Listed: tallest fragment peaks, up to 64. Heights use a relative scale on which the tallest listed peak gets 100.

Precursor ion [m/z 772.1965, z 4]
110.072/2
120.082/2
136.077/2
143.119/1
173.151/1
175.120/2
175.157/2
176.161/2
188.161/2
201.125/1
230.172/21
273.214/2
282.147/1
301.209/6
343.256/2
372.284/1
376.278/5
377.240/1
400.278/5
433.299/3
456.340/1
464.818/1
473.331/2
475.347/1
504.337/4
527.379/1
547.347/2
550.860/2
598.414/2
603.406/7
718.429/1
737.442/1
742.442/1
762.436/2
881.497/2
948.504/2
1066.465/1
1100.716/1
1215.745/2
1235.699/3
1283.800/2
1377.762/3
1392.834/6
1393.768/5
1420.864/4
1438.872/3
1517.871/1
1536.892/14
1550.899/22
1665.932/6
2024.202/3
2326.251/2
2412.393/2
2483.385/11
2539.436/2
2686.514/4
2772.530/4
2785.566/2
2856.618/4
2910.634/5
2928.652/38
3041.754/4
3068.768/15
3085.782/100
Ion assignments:
120.08  immonium F
136.08  immonium Y
230.17  intact tag
273.21  a1
301.21  b1
372.28  a2
376.28  y1
400.28  b2
433.30  y2
504.34  y3
547.35  b3
603.41  y4
718.43  y5
762.44  b5
881.50  y6
1392.83  y9
1420.86  b9
1517.87  b10-H2O
1550.90  y11
1665.93  y12
2483.39  b17
2539.44  y18
2686.51  y19
2785.57  y20
3085.78  precursor
Candidate: [+229.1629]-AVFQSTSIK[+229.1629]N[+0.9840]GTPGK[+229.1629]YDVAGK[+229.1629]
Confidence: very strong, 98%
Mods: a TMT 6/10/11-plex tag on the N-terminus, a TMT 6/10/11-plex tag on K9, deamidation on N10, a TMT 6/10/11-plex tag on K15 and a TMT 6/10/11-plex tag on K21; Chemical formula: C128[13C]16H233N29[15N]4O40; Error: -2.0 ppm; Share of listed intensity explained: 61%; Cleavages seen: 13 of 20; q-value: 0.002; Organism: Cupriavidus necator; Observed mass: 3084.757 Da

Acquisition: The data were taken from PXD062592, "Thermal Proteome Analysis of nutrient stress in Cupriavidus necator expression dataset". Species sampled: Cupriavidus necator H16. Digestion: trypsin. The spectra were recorded on Q Exactive. Peaks come from MaxQuant's processed lists, in which most multiply charged fragments are given as 1+.